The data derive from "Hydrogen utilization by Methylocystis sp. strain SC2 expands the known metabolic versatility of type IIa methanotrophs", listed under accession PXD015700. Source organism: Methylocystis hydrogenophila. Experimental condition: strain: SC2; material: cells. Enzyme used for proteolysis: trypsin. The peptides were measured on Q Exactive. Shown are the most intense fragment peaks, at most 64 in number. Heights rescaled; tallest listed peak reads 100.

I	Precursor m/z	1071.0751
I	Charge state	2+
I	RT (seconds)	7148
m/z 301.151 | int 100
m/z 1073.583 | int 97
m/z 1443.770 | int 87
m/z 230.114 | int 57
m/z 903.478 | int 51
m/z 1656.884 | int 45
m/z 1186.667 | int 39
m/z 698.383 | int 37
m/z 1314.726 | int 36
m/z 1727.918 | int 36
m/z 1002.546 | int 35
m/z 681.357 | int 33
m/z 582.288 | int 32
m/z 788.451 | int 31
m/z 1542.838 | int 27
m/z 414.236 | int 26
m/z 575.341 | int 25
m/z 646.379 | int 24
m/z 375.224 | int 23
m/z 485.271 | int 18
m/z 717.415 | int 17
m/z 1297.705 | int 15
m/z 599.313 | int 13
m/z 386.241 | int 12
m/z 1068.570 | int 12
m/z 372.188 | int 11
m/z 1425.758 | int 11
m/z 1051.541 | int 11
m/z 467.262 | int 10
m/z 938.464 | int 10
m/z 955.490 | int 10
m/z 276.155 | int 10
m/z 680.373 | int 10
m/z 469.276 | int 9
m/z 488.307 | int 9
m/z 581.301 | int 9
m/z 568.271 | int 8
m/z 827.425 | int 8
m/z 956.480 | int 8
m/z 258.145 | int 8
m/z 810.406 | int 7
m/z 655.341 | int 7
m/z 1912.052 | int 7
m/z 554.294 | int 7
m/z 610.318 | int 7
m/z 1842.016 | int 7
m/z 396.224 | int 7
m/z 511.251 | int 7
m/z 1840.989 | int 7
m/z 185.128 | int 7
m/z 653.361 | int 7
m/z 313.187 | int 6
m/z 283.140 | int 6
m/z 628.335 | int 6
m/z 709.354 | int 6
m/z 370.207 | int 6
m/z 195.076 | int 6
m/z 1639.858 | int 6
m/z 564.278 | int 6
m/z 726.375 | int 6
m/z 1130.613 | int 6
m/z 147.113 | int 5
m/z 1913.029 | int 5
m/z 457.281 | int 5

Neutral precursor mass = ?
2140.136 Da [(m/z − 1.00728) × 2].

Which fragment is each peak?
y1 +K at 147.113; y2 +E at 276.155; y3 +V at 375.224; y4 +I at 488.307; y5 +S at 575.341; y6 +A at 646.379; y7 +A at 717.415; y8 +A at 788.451; y9 +D at 903.478; y10 +V at 1002.546; y11 +A at 1073.583; y12 +I at 1186.667; y13 +Q at 1314.726; y14 +E at 1443.770; y15 +V at 1542.838; y16 +N at 1656.884; y17 +A at 1727.918; y18 +L at 1840.989; y19 +A at 1912.052; b2 +TQ at 230.114; b3 +A at 301.151; b4 +L at 414.236; b5 +A at 485.271; b6 +N at 599.313; b7 +V at 698.383; b8 +E at 827.425; b9 +Q at 955.490; b10 +I at 1068.570; y2-18 at 258.145; y13-17 at 1297.705; y14-18 at 1425.758; y16-17 at 1639.858; b3-18 at 283.140; b4-18 at 396.224; b5-18 at 467.262; b6-18 at 581.301; b6-17 at 582.288; b7-18 at 680.373; b7-17 at 681.357; b8-17 at 810.406; b9-17 at 938.464; b10-17 at 1051.541; a4 at 386.241; internal AL at 185.128; internal QAL at 313.187; internal ALAN at 370.207

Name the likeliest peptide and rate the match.
1. TQALANVEQIAVDAAASIVEK (0.99)

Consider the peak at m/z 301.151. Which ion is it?
That peak, m/z 301.151, is b3: the first 3 residues (TQA), charge 1+.

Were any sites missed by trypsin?
None.

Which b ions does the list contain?
b2, b3, b4, b5, b6, b7, b8, b9 and b10.

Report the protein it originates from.
ATP synthase subunit b (atpF, A0ABX6EFS8, Methylocystis rosea), residues 167 to 187.